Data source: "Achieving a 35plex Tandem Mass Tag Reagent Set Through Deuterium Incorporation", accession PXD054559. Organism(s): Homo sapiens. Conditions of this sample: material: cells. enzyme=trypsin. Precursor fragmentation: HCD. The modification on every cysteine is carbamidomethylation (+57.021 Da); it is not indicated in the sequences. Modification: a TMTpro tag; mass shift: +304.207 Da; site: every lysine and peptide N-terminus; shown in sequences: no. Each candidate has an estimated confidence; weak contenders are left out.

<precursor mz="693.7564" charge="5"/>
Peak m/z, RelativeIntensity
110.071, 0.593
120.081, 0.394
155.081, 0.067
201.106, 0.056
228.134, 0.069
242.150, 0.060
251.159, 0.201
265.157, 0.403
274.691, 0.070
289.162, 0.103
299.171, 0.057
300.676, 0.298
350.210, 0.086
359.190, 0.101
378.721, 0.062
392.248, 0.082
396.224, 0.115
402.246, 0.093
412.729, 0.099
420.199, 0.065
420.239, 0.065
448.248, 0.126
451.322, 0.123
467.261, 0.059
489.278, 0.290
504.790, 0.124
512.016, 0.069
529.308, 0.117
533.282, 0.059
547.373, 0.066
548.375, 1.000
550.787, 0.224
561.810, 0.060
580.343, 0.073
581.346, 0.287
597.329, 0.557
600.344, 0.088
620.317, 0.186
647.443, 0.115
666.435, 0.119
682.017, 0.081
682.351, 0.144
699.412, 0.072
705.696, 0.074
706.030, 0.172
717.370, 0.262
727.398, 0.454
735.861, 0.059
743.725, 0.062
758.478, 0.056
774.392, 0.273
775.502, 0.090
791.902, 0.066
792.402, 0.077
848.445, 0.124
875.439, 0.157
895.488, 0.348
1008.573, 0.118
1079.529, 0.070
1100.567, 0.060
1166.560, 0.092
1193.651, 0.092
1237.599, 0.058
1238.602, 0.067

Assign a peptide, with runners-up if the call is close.
SHAVGTAGDMHTLLPGHGALASGFTGPMSLGGR
How sure: very high

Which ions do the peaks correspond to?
[(110.071, "H immonium"), (120.081, "F immonium"), (155.081, "internal PG"), (228.134, "internal AVG"), (242.150, "internal GAL"), (265.157, "b2^2"), (289.162, "y3"), (300.676, "b3^2"), (350.210, "b4^2"), (359.190, "y7^2"), (378.721, "b5^2"), (392.248, "b1"), (402.246, "y4"), (420.199, "internal PGHGA"), (420.239, "b6-H2O^2"), (489.278, "y5"), (529.308, "b2"), (533.282, "internal PGHGAL"), (550.787, "b9^2"), (600.344, "b3"), (620.317, "y6"), (682.017, "b18^3"), (682.351, "b18^3 M+1"), (699.412, "b4"), (705.696, "b19^3"), (706.030, "b19^3 M+1"), (717.370, "y7"), (774.392, "y8"), (791.902, "b13^2"), (792.402, "b13^2 M+1"), (848.445, "b14^2"), (875.439, "y9"), (1079.529, "y11"), (1100.567, "b9"), (1166.560, "y12"), (1237.599, "y13"), (1238.602, "y13 M+1")]

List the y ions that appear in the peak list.
y3, y4, y5, y6, y7, y8, y9, y11, y12 and y13.

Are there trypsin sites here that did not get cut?
None present.

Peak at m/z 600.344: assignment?
Peak at m/z 600.344, assigned b3: the first 3 residues (SHA), charge 1+.